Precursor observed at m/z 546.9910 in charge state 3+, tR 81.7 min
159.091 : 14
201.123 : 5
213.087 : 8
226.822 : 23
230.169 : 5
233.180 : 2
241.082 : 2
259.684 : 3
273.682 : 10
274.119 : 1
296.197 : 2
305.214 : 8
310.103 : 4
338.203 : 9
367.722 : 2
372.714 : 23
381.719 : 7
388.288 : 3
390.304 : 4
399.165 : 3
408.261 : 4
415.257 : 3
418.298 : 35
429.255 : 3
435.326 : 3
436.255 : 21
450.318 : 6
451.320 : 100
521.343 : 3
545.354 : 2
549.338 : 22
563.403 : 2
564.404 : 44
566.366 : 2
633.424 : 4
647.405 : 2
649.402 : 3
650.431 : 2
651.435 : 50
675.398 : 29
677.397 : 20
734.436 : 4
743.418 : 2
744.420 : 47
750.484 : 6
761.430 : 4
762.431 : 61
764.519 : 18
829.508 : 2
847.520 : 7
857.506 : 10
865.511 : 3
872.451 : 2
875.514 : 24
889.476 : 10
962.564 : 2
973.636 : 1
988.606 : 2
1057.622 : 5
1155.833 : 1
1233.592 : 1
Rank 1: [+304.2071]-MIQPDWLK[+304.2071] [high, 99%]
PTMs: a TMTpro tag on the N-terminus and a TMTpro tag on K8; Intensity explained: 37%; Measured neutral mass: 1637.951 Da; Order not shown by the fragments: none
Annotation: immonium W (159.09), whole tag (305.21), int. PDW (399.17), a1 (408.26), b1 (436.26), y1 (451.32), a2 (521.34), b2 (549.34), y2 (564.40), a3 (649.40), b3 (677.40), y3 (750.48), y4 (865.51), b5-17 (872.45), b5 (889.48), y5 (962.56)
Apparently also in the isolation window: [+304.2071]-IQESILSLK[+304.2071] (3+, m/z 547.01): y3 (651.44), b3 (675.40), b4 (762.43), y4 (764.52), b5 (875.51), b6 (988.61)

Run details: The digestion used trypsin. The data come from Orbitrap Fusion Lumos.